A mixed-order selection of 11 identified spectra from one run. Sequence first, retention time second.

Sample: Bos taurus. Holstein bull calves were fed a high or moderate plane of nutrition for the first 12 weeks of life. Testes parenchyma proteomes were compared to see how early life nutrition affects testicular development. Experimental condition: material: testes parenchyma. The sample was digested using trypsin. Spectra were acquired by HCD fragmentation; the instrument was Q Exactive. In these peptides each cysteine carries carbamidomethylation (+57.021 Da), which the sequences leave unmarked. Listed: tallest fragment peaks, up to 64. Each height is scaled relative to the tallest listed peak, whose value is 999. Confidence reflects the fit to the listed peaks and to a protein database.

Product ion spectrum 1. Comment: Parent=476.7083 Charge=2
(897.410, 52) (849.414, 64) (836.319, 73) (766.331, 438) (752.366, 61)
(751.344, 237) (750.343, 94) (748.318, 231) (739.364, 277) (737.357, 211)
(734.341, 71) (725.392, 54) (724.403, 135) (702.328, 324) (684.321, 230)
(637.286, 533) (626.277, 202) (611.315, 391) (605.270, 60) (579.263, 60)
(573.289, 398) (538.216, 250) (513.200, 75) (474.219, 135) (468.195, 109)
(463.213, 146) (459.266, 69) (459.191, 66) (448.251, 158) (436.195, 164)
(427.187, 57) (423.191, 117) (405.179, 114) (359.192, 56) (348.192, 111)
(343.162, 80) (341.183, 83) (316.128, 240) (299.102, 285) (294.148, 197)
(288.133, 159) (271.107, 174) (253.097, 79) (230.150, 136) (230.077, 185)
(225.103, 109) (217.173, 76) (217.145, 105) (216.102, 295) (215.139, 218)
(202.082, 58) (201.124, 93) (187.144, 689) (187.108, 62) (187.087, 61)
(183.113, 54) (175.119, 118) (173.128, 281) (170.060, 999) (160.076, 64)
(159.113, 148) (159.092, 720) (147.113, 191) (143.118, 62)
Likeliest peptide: WEVDEM(ox)K (confidence 0.99)
Identified fragments: 147.11 (y1 +K); 294.15 (y2 +M(ox)); 423.19 (y3 +E); 538.22 (y4 +D); 637.29 (y5 +V); 766.33 (y6 +E); 316.13 (b2 +WE); 230.15 (y2-CH4SO); 359.19 (y3-CH4SO); 405.18 (y3-H2O); 474.22 (y4-CH4SO); 573.29 (y5-CH4SO); 702.33 (y6-CH4SO); 748.32 (y6-H2O); 288.13 (a2); 468.20 (p-NH3²⁺); 159.09 (Imm-W)
Eluted at 30.4 min

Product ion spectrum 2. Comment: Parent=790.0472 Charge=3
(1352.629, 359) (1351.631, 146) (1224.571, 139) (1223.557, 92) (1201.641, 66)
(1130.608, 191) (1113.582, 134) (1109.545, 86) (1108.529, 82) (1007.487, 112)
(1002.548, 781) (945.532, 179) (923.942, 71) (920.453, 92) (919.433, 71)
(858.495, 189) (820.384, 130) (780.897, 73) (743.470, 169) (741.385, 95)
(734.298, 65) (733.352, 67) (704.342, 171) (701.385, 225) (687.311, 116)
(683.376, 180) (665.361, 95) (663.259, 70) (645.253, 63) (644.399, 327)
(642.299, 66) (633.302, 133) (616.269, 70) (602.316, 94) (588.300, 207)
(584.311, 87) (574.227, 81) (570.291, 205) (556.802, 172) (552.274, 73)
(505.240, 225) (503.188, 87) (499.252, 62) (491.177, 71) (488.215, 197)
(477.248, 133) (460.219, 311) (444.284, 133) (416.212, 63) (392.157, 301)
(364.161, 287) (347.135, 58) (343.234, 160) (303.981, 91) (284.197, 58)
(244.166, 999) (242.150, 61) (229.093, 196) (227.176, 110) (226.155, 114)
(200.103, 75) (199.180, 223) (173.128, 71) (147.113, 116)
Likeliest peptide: GGNYIQASSSDSAQGSDVSLTVPK (confidence 0.99)
Identified fragments: 147.11 (y1 +K); 244.17 (y2 +P); 343.23 (y3 +V); 444.28 (y4 +T); 644.40 (y6 +SL); 743.47 (y7 +V); 858.50 (y8 +D); 945.53 (y9 +S); 1002.55 (y10 +G); 1130.61 (y11 +Q); 1201.64 (y12 +A); 229.09 (b3 +GGN); 392.16 (b4 +Y); 505.24 (b5 +I); 633.30 (b6 +Q); 704.34 (b7 +A); 226.16 (y2-H2O); 1113.58 (y11-NH3); 556.80 (y11-H2O²⁺); 923.94 (y19-NH3²⁺); 488.22 (b5-NH3); 616.27 (b6-NH3); 687.31 (b7-NH3); 364.16 (a4); 477.25 (a5); 200.10 (int(QA)); 242.15 (int(IQ))
Eluted at 59.4 min

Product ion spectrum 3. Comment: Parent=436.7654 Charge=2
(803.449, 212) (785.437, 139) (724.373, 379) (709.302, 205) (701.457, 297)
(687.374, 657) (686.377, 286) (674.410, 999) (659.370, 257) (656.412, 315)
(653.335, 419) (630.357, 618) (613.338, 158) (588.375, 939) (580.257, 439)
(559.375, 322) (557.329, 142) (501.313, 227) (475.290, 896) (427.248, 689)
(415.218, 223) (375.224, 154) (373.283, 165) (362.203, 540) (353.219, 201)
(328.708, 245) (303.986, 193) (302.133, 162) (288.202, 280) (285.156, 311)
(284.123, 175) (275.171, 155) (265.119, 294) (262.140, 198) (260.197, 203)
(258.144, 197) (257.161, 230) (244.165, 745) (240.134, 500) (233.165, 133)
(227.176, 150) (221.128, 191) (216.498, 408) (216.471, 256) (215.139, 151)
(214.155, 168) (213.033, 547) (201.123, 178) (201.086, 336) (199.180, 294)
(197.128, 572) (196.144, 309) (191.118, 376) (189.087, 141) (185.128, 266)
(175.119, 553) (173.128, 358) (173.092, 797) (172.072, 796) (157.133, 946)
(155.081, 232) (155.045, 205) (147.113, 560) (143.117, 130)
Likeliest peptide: GNILLSQK (confidence 0.99)
Identified fragments: 147.11 (y1 +K); 275.17 (y2 +Q); 362.20 (y3 +S); 475.29 (y4 +L); 588.38 (y5 +L); 701.46 (y6 +I); 172.07 (b2 +GN); 285.16 (b3 +I); 258.14 (y2-NH3); 155.05 (b2-NH3); 257.16 (a3)
Eluted at 37.3 min

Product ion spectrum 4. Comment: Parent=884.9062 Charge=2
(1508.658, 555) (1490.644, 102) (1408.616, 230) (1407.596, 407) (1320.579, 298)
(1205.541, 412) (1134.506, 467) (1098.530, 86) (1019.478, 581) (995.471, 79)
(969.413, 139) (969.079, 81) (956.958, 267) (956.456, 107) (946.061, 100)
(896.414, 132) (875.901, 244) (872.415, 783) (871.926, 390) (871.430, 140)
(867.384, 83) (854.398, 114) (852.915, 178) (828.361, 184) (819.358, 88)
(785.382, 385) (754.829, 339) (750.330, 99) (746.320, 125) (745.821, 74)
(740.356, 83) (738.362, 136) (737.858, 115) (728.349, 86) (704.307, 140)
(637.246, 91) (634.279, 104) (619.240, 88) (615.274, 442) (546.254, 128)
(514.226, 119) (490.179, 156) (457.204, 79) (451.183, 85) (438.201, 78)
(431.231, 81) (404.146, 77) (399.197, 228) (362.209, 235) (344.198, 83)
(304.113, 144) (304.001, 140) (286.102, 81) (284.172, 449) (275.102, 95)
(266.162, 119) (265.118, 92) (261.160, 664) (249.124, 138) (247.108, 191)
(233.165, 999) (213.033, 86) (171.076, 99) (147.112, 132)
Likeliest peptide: IFTSDADFSGITDDHK (confidence 0.99)
Identified fragments: 147.11 (y1 +K); 284.17 (y2 +H); 399.20 (y3 +D); 514.23 (y4 +D); 615.27 (y5 +T); 728.35 (y6 +I); 785.38 (y7 +G); 872.42 (y8 +S); 1019.48 (y9 +F); 1134.51 (y10 +D); 1205.54 (y11 +A); 1320.58 (y12 +D); 1407.60 (y13 +S); 704.31 (y13²⁺); 1508.66 (y14 +T); 754.83 (y14²⁺); 828.36 (y15²⁺ +F); 261.16 (b2 +IF); 362.21 (b3 +T); 750.33 (b7); 266.16 (y2-H2O); 854.40 (y8-H2O); 1490.64 (y14-H2O); 745.82 (y14-H2O²⁺); 746.32 (y14-NH3²⁺); 819.36 (y15-H2O²⁺); 344.20 (b3-H2O); 431.23 (b4-H2O); 546.25 (b5-H2O); 233.17 (a2); 875.90 (p-H2O²⁺); 249.12 (int(FT)); 286.10 (int(TSD-H2O)); 304.11 (int(TSD)); 451.18 (int(FTSD))
Eluted at 61.2 min

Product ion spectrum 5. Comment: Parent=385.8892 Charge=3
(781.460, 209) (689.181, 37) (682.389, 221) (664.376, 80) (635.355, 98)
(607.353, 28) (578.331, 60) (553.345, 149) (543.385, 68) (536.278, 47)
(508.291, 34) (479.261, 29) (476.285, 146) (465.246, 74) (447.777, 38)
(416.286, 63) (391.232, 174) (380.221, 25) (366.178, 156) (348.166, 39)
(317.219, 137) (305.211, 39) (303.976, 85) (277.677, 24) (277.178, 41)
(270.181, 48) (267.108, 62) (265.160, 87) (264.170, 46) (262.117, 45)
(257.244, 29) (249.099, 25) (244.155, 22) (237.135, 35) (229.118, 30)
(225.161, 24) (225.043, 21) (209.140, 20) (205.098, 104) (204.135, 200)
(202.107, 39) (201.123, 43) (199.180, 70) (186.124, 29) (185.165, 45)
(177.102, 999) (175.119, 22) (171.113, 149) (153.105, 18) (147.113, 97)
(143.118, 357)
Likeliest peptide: GFGLVEHVLGK (confidence 0.99)
Identified fragments: 147.11 (y1 +K); 204.14 (y2 +G); 317.22 (y3 +L); 416.29 (y4 +V); 553.35 (y5 +H); 277.18 (y5²⁺); 682.39 (y6 +E); 781.46 (y7 +V); 391.23 (y7²⁺); 447.78 (y8²⁺ +L); 476.29 (y9²⁺ +G); 205.10 (b2 +GF); 262.12 (b3 +G); 186.12 (y2-H2O); 664.38 (y6-H2O); 177.10 (a2); 578.33 (p²⁺); 143.12 (int(GL-CO)); 171.11 (int(GL)); 201.12 (int(VE-CO)); 209.14 (int(HV-CO)); 229.12 (int(VE)); 237.14 (int(HV)); 249.10 (int(EH-H2O)); 267.11 (int(EH)); 270.18 (int(GLV)); 348.17 (int(VEH-H2O)); 366.18 (int(VEH)); 465.25 (int(VEHV)); 479.26 (int(LVEH))
Eluted at 73.9 min

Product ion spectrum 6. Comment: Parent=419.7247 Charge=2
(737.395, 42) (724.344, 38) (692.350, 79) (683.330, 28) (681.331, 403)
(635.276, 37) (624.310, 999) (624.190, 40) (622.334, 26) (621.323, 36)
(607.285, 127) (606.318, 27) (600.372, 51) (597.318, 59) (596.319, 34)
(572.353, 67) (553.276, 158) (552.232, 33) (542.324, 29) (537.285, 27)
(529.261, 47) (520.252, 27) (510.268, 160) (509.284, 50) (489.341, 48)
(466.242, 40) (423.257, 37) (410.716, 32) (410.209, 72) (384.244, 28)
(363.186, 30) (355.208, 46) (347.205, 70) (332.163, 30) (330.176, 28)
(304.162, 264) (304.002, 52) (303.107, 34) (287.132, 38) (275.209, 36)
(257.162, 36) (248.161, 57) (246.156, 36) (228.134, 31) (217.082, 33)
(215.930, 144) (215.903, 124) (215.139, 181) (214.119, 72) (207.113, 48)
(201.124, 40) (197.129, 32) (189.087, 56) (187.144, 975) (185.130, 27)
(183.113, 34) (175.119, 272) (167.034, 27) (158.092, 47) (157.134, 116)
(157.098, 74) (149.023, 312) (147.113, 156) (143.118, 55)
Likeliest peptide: TLNYTAR (confidence 0.99)
Identified fragments: 175.12 (y1 +R); 246.16 (y2 +A); 347.21 (y3 +T); 510.27 (y4 +Y); 624.31 (y5 +N); 737.40 (y6 +L); 215.14 (b2 +TL); 158.09 (y1-NH3); 330.18 (y3-NH3); 607.29 (y5-NH3); 197.13 (b2-H2O); 187.14 (a2); 410.72 (p-H2O²⁺); 228.13 (int(LN))
Probable second peptide in the scan: GVGASGSFR, charge 2, m/z 419.21; its peaks: 157.10 (b2); 214.12 (b3); 466.24 (y4); 553.28 (y5); 681.33 (y7)
Eluted at 24.5 min

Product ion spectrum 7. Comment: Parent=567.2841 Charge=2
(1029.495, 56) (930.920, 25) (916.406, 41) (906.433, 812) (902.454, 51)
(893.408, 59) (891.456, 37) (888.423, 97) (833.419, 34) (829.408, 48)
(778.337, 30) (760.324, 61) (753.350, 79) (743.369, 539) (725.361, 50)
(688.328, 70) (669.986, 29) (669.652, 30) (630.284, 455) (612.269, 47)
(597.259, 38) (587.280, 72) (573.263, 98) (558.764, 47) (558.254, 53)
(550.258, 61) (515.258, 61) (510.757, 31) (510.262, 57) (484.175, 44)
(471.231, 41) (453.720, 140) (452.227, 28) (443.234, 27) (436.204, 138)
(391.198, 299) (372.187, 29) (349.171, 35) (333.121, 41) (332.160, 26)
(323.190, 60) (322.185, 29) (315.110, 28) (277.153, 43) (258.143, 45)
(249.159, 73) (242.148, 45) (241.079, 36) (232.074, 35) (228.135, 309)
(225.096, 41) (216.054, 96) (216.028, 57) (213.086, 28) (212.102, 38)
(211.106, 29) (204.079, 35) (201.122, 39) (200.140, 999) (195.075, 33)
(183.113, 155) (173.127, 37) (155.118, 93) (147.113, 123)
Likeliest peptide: NLYLGHSSDK (confidence 0.99)
Identified fragments: 147.11 (y1 +K); 349.17 (y3 +SD); 436.20 (y4 +S); 573.26 (y5 +H); 630.28 (y6 +G); 743.37 (y7 +L); 372.19 (y7²⁺); 906.43 (y8 +Y); 453.72 (y8²⁺); 510.26 (y9²⁺ +L); 228.14 (b2 +NL); 391.20 (b3 +Y); 612.27 (y6-H2O); 725.36 (y7-H2O); 888.42 (y8-H2O); 211.11 (b2-NH3); 200.14 (a2); 225.10 (int(HS)); 249.16 (int(LY-CO)); 277.15 (int(LY))
Eluted at 26.1 min

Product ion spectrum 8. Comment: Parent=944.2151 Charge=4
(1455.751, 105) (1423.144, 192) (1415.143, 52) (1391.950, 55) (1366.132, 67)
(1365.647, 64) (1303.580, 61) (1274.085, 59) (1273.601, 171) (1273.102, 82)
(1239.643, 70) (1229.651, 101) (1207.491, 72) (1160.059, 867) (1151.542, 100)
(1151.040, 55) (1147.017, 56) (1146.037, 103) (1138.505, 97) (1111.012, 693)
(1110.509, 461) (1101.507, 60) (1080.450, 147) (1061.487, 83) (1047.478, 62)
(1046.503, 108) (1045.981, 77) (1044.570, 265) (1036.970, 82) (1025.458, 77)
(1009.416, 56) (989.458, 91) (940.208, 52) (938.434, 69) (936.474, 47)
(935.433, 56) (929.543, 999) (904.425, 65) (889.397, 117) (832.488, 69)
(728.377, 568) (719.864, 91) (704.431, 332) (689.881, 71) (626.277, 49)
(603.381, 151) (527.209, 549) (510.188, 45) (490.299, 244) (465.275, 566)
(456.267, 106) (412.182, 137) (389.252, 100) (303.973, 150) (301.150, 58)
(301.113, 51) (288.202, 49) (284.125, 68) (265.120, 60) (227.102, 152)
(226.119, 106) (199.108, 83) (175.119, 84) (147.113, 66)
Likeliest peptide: VAVEDENDHAPTFGSAHLSLEVPEGQDPQTLTTLR (confidence 0.99)
Identified fragments: 175.12 (y1 +R); 288.20 (y2 +L); 389.25 (y3 +T); 490.30 (y4 +T); 603.38 (y5 +L); 704.43 (y6 +T); 832.49 (y7 +Q); 929.54 (y8 +P); 465.28 (y8²⁺); 1044.57 (y9 +D); 1229.65 (y11 +GQ); 1455.75 (y13 +PE); 728.38 (y13²⁺); 1009.42 (b9); 1080.45 (b10 +A); 889.40 (b17²⁺); 989.46 (b19²⁺ +LS); 1045.98 (b20²⁺ +L); 1110.51 (b21²⁺ +E); 1160.06 (b22²⁺ +V); 1273.10 (b24²⁺ +PE); 1365.65 (b26²⁺ +GQ); 1423.14 (b27²⁺ +D); 456.27 (y8-H2O²⁺); 719.86 (y13-NH3²⁺); 1239.64 (y23-H2O²⁺); 1036.97 (b20-H2O²⁺); 1101.51 (b21-H2O²⁺); 1151.04 (b22-H2O²⁺); 1151.54 (b22-NH3²⁺); 199.11 (int(PT)); 226.12 (int(PQ)); 227.10 (int(PE)); 284.13 (int(PEG)); 301.11 (int(GQD)); 412.18 (int(PEGQ)); 527.21 (int(PEGQD)); 1111.01 (b21²⁺ iso1); 1273.60 (b24²⁺ iso1)
Eluted at 84.2 min

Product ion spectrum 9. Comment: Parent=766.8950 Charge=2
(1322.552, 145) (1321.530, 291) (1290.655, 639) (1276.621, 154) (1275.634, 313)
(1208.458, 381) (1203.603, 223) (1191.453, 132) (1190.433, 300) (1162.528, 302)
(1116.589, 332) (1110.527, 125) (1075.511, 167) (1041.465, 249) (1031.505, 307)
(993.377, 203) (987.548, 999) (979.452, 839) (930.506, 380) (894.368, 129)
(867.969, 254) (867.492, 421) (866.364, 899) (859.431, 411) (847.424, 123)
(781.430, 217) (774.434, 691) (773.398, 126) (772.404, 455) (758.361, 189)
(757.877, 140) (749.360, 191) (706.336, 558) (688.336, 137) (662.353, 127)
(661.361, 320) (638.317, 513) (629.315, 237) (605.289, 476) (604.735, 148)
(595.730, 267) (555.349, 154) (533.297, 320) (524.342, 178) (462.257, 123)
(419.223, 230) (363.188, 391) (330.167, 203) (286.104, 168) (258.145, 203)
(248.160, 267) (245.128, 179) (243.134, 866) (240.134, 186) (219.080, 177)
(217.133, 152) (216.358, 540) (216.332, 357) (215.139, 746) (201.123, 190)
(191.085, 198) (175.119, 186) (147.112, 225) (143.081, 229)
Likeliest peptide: LESSEGGVIQAVDTK (confidence 0.99)
Identified fragments: 147.11 (y1 +K); 248.16 (y2 +T); 363.19 (y3 +D); 462.26 (y4 +V); 533.30 (y5 +A); 774.43 (y7 +IQ); 987.55 (y10 +GGV); 1116.59 (y11 +E); 1290.66 (y13 +SS); 243.13 (b2 +LE); 330.17 (b3 +S); 215.14 (a2)
Eluted at 47.8 min

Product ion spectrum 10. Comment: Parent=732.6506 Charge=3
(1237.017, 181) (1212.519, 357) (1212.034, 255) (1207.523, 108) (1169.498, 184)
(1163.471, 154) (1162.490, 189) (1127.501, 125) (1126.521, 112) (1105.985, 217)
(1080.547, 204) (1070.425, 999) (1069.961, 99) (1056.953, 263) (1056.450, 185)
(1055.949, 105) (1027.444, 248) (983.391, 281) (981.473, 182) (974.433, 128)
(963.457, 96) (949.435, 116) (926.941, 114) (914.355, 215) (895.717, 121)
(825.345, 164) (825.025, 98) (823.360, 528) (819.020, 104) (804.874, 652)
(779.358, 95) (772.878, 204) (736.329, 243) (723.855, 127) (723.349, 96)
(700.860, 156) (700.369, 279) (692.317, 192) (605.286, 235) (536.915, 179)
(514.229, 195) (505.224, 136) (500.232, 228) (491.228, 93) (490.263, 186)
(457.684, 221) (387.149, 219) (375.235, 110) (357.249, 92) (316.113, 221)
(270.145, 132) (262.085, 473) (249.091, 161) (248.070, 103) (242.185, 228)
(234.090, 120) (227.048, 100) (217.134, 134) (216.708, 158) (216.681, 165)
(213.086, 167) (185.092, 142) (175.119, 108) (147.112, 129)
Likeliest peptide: M(ox)TVDEHGQLVSCSMDDTVR (confidence 0.99)
Identified fragments: 175.12 (y1 +R); 375.24 (y3 +TV); 490.26 (y4 +D); 605.29 (y5 +D); 736.33 (y6 +M); 823.36 (y7 +S); 983.39 (y8 +C); 1070.43 (y9 +S); 1169.50 (y10 +V); 974.43 (y17²⁺); 249.09 (b2 +M(ox)T); 457.68 (b8²⁺); 1027.44 (b9 +L); 514.23 (b9²⁺); 1126.52 (b10 +V); 185.09 (b2-CH4SO); 963.46 (b9-CH4SO); 505.22 (b9-H2O²⁺)
Eluted at 45.2 min

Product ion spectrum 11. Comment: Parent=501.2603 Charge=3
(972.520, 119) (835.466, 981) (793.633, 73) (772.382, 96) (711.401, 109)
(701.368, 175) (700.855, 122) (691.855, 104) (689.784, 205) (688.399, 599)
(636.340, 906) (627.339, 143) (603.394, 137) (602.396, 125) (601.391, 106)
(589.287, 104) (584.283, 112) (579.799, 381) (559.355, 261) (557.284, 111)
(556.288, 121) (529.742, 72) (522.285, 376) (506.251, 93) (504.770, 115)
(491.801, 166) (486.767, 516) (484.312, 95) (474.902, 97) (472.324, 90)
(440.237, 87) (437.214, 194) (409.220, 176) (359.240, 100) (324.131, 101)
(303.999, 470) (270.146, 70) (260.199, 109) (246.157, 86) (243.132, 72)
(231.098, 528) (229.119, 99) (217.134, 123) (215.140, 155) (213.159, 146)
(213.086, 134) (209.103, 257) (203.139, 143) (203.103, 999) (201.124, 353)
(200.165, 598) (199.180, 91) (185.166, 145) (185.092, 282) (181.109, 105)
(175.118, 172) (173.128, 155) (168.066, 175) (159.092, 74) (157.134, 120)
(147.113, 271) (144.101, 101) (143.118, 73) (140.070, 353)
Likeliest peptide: TELDAHFESLLAR (confidence 0.99)
Identified fragments: 175.12 (y1 +R); 246.16 (y2 +A); 359.24 (y3 +L); 472.32 (y4 +L); 559.36 (y5 +S); 688.40 (y6 +E); 835.47 (y7 +F); 972.52 (y8 +H); 486.77 (y8²⁺); 522.29 (y9²⁺ +A); 579.80 (y10²⁺ +D); 636.34 (y11²⁺ +L); 700.86 (y12²⁺ +E); 231.10 (b2 +TE); 627.34 (y11-H2O²⁺); 691.86 (y12-H2O²⁺); 213.09 (b2-H2O); 203.10 (a2); 173.13 (int(SL-CO)); 181.11 (int(AH-CO)); 201.12 (int(SL)); 209.10 (int(AH)); 215.14 (int(EL-CO)); 229.12 (int(LD)); 243.13 (int(EL)); 324.13 (int(DAH)); 437.21 (int(LDAH))
Eluted at 77.2 min